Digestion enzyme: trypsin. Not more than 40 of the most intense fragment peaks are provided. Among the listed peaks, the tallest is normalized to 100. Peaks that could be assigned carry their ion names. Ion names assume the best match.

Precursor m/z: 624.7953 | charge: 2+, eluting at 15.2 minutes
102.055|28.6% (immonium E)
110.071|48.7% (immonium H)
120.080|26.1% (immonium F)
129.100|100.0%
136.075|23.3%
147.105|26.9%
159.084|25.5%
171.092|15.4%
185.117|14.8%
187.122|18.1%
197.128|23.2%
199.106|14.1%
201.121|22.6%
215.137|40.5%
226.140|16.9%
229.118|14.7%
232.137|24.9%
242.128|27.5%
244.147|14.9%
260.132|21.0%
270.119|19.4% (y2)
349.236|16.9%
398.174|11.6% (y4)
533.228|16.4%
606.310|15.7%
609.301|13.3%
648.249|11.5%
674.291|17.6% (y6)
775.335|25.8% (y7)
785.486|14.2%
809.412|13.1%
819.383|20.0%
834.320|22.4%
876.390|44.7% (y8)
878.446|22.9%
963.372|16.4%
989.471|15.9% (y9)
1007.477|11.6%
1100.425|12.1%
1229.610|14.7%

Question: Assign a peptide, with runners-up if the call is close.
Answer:
1) TGTLTTFEGAHN [confident, 99%]

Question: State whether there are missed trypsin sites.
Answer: Missed cleavages: none.